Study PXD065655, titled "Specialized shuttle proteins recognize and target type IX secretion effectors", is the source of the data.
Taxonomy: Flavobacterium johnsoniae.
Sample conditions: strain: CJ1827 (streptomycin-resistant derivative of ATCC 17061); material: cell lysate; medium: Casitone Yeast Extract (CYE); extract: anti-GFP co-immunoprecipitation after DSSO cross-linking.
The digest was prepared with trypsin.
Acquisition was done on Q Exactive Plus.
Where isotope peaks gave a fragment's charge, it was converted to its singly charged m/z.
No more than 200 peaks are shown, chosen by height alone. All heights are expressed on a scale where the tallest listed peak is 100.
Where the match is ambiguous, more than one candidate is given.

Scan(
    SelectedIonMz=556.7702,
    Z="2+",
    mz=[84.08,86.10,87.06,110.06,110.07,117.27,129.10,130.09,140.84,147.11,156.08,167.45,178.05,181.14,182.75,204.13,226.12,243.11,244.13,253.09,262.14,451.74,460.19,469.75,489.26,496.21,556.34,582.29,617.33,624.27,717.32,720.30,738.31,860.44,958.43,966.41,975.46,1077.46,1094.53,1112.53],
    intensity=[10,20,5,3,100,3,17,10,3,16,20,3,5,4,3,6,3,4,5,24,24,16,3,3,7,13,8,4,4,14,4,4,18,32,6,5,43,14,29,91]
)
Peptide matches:
  HN(+0.98)GSVQNIDK, probability 0.99
PTMs: deamidation on N2
Error: +0.0 ppm
Explained intensity: 78%
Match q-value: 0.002
Protein match: Ribonucleoside-diphosphate reductase (SAMN05444388_11141, A0A1M5T9S9)
Location: 663-672
Neutral mass: 1111.526 Da
Peak labels:
m/z 147.11: y1
m/z 262.14: y2
m/z 489.26: y4
m/z 617.33: y5
m/z 860.44: y8
m/z 975.46: y9
m/z 253.09: b2
m/z 496.21: b5
m/z 624.27: b6
m/z 738.31: b7
m/z 966.41: b9
m/z 129.10: y1-H2O
m/z 130.09: y1-NH3
m/z 244.13: y2-H2O
m/z 958.43: y9-NH3
m/z 720.30: b7-H2O
m/z 1112.53: precursor
m/z 243.11: internal-QN
m/z 84.08: immonium K-NH3
m/z 86.10: immonium L/I
m/z 87.06: immonium N
m/z 110.07: immonium H